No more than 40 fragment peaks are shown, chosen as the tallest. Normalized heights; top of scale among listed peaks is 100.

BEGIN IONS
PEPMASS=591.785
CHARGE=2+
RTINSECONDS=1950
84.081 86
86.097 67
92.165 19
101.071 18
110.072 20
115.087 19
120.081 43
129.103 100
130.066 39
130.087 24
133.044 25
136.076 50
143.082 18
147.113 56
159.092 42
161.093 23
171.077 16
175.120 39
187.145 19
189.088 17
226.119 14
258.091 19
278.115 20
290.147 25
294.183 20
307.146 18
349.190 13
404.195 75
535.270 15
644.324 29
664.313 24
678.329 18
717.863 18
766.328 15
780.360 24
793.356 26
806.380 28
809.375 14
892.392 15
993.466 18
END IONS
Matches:
1. TSSLEEMTQR picked at isotope +1: 0.85
2. other: 0.15
Modified residues: none
Chemical formula: C46H80N14O20S
Explained intensity: 22%
Backbone bonds with an ion: 5 of 9
Ions assigned: 86.097 is immonium L/I, 101.071 is immonium Q, 161.093 is a2, 171.077 is b2-18, 175.120 is y1, 189.088 is b2, 535.270 is y4, 664.313 is y5, 793.356 is y6, 993.466 is y8

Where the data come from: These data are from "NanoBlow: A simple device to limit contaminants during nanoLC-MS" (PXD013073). Origin (species): Mus musculus. The sample: material: brain tryptic digest; dose: 100 ng peptide injected. Proteolysis was carried out with trypsin. Instrument and fragmentation method: Q Exactive, HCD.